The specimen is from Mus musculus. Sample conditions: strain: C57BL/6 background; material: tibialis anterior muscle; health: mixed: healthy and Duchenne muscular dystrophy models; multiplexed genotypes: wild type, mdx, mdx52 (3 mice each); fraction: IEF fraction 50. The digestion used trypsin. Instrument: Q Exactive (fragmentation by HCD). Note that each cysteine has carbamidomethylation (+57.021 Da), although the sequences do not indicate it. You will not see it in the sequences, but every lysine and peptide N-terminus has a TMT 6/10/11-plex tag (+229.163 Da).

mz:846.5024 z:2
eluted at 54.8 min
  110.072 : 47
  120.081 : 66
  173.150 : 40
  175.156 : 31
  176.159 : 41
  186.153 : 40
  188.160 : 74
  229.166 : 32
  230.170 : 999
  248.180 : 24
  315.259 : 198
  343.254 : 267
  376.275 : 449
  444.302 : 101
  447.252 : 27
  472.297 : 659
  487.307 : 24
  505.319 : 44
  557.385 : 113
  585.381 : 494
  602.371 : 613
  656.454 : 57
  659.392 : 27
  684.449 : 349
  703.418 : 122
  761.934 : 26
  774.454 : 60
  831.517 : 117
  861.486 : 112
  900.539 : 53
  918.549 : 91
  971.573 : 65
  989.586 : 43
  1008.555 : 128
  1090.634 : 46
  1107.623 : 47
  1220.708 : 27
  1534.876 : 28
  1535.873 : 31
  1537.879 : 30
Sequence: IELVFSATPEK
Confidence: secure
Elemental formula: C73[13C]8H132N14[15N]2O22; Theoretical neutral mass: 1690.9911 Da; Explained intensity: 91%; Cleavages seen: 10 of 10; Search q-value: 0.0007
Marked peaks: 120.081 -> imm(F), 230.170 -> cleaved tag, 315.259 -> a1, 343.254 -> b1, 376.275 -> y1, 444.302 -> a2, 472.297 -> b2, 487.307 -> y2-H2O, 505.319 -> y2, 557.385 -> a3, 585.381 -> b3, 602.371 -> y3, 656.454 -> a4, 684.449 -> b4, 703.418 -> y4, 774.454 -> y5, 831.517 -> b5, 861.486 -> y6, 900.539 -> b6-H2O, 918.549 -> b6, 971.573 -> b7-H2O, 989.586 -> b7, 1008.555 -> y7, 1090.634 -> b8, 1107.623 -> y8, 1220.708 -> y9